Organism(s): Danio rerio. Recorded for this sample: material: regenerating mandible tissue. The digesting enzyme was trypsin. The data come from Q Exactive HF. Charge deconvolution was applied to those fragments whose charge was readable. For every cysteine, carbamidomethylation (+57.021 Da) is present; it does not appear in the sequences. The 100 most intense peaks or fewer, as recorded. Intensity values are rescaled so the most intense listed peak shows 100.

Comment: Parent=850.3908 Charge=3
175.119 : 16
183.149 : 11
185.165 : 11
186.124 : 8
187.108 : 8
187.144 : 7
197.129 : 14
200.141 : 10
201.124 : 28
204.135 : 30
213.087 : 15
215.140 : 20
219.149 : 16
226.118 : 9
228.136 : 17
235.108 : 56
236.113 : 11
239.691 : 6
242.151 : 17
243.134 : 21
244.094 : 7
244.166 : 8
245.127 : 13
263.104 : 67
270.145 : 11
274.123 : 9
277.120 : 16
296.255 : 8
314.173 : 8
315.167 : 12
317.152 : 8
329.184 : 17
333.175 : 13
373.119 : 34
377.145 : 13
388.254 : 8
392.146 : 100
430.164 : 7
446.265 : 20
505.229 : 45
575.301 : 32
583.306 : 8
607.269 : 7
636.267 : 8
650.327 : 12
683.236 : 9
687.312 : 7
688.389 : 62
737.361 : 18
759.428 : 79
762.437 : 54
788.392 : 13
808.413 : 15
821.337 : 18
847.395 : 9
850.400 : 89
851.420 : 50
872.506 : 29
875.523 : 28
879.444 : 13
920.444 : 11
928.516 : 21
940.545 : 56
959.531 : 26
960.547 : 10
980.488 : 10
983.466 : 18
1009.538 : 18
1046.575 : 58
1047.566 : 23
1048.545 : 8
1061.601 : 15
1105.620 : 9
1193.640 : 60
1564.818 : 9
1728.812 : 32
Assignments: 186.124 [y2-H2O], 187.108 [y2-NH3], 201.124 [internal-SL], 204.135 [y2], 213.087 [internal-PD], 215.140 [internal-EL-CO], 226.118 [internal-QP], 235.108 [a2], 236.113 [a2 13C], 243.134 [internal-EL], 263.104 [b2], 277.120 [internal-FE], 314.173 [internal-ALE], 315.167 [y3-H2O], 333.175 [y3], 373.119 [internal-PDC], 392.146 [b3], 446.265 [y4], 505.229 [b4], 575.301 [y5], 636.267 [b5], 688.389 [y6], 759.428 [y7], 821.337 [b7], 872.506 [y8], 920.444 [y16-NH3++], 959.531 [y9], 1046.575 [y10], 1193.640 [y11], 1728.812 [y15]
Potential peptides:
1) DFELMGQPDCYFSSLALELEGK (prob. 0.99)
Elemental formula: C113H169N25O38S2 | Explained intensity: 55% | Backbone bonds with an ion: 15 of 21 | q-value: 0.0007 | Protein's organism: Danio rerio | Precursor neutral mass: 2548.151 Da | Stretches of unproven order: D1-F2, G6-Q7, P8-Y11, G21-K22